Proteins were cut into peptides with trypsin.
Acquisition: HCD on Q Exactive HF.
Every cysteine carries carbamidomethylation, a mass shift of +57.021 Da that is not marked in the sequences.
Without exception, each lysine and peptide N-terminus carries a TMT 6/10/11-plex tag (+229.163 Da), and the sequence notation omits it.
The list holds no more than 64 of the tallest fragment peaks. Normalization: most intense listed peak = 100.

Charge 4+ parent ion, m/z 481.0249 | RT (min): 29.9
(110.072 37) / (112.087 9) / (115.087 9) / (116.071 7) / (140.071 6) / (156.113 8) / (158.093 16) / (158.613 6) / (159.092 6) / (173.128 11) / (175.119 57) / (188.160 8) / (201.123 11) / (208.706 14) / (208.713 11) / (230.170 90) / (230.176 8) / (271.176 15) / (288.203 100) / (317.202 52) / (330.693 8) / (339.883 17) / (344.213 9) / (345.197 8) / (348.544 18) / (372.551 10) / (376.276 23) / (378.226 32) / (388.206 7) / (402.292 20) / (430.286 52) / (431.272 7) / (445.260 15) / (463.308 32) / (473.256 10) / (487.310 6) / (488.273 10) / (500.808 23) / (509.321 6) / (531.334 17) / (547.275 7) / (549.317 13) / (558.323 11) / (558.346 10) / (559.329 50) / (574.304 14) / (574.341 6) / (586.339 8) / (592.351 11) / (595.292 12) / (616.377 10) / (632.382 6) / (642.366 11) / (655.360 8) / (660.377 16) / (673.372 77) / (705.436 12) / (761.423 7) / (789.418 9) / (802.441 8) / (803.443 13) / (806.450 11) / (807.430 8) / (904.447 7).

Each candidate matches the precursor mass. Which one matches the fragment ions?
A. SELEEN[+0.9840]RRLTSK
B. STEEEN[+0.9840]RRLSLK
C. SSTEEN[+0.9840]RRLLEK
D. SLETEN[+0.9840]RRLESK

The answer is D. The number of matched b and y ions is 4 for A, 2 for B, 2 for C and 14 for D.

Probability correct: 90%
Other contenders: SLETENR[+0.9840]RLESK, 5%
Peak annotations, taking the likeliest candidate: 376.28 y1, 463.31 y2, 592.35 y3, 705.44 y4, 431.27 y5²⁺, 509.32 y6²⁺, 339.88 y6³⁺, 378.23 y7³⁺, 317.20 b1, 430.29 b2, 559.33 b3, 660.38 b4, 789.42 b5, 904.45 b6, 574.34 y3-H2O, 344.21 y4-H2O²⁺, 500.81 y6-NH3²⁺, 558.32 y7-NH3²⁺, 673.37 y9-NH3²⁺, 642.37 b4-H2O, 402.29 a2, 531.33 a3, 632.38 a4, 761.42 a5, 112.09 imm. R-NH3, 230.17 tag ion